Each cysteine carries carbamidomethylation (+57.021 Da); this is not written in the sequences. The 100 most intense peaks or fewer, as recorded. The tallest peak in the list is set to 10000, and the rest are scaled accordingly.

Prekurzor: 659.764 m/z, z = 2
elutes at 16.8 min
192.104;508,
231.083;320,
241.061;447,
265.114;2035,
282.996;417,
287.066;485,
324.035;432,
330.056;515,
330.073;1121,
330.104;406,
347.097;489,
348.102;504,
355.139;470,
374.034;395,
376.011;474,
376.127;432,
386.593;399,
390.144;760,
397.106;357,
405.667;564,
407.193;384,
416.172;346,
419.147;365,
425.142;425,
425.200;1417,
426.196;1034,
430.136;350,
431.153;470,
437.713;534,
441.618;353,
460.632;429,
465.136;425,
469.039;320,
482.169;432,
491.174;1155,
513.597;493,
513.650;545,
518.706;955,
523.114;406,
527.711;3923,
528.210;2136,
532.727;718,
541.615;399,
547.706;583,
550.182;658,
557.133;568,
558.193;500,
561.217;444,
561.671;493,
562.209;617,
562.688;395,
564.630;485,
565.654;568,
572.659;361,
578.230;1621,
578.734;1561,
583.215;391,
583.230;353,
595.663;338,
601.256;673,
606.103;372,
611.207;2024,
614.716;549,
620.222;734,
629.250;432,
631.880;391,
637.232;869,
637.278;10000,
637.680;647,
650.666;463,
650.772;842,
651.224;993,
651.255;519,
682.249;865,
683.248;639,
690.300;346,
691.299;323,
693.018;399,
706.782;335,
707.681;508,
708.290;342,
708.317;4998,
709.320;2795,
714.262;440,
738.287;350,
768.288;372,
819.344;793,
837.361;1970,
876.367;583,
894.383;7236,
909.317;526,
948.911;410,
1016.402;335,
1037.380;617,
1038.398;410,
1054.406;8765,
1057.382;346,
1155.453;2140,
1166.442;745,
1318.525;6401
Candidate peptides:
1. YTCGEAPDYDK 0.99
PTMs: only the fixed ones | Share of listed intensity explained: 60% | Backbone bonds with an ion: 8 of 10 | Source protein: Glutathione S-transferase (GSTM3, Q2KIV8) | Residues: 37-47 | Protein's organism: Bos taurus | Observed mass: 1317.513 Da
Fragment annotation:
425.200	y3
637.278	y5
708.317	y6
837.361	y7
894.383	y8
1054.406	y9
527.711	y9++
1155.453	y10
578.230	y10++
265.114	b2
425.142	b3
482.169	b4
611.207	b5
682.249	b6
1057.382	b9
407.193	y3-H2O
690.300	y6-H2O
819.344	y7-H2O
876.367	y8-H2O
1037.380	y9-NH3
518.706	y9-H2O++
583.215	a5
651.255	p-NH3++
347.097	int. CGE
491.174	int. PDYD
528.210	y9++ iso1
578.734	y10++ iso1
683.248	b6 iso1
709.320	y6 iso1

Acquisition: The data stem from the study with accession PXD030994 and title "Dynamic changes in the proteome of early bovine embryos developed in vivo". This sample is of Bos taurus origin. Sample conditions: strain: Holstein (donor dams); material: pooled embryos; setting: developed in vivo; time: 8-12 cell stage. Enzyme used for proteolysis: trypsin. The measurements were made on timsTOF Pro.